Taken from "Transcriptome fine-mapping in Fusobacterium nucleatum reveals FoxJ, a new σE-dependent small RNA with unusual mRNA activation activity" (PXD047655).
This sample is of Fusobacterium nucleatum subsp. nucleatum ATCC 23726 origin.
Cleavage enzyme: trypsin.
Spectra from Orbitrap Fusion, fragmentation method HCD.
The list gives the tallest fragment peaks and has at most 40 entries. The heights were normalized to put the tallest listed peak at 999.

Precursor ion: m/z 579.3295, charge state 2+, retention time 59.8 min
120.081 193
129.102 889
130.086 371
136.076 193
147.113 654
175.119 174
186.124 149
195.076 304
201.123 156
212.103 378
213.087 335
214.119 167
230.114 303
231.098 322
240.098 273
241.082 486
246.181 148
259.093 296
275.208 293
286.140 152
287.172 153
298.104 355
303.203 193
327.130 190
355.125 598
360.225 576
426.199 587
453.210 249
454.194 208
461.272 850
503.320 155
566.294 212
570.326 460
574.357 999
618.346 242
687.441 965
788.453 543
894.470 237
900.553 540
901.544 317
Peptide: QEGGVILTGGVK
Assignment confidence: firm
Other candidates: none found
PTMs: none
Chemical formula: C50H88N14O17
Precursor mass error: -0.6 ppm
Cleavages seen: 8 of 11
Source protein: Aldehyde dehydrogenase (NAD) family protein (aldA, D5RD92)
Species: Fusobacterium nucleatum
Precursor neutral mass: 1156.644 Da
Stretches of unproven order: Q1-E2, G3-V5
Assignments:
147.113 y1
246.181 y2
303.203 y3
360.225 y4
461.272 y5
574.357 y6
687.441 y7
900.553 y10
129.102 y1-H2O
130.086 y1-NH3
240.098 b2-H2O
241.082 b2-NH3
298.104 b3-NH3
355.125 b4-NH3
453.210 b5-H2O
454.194 b5-NH3
566.294 b6-H2O
894.470 b10-H2O
230.114 a2
570.326 parent-H2O++
214.119 int. GGV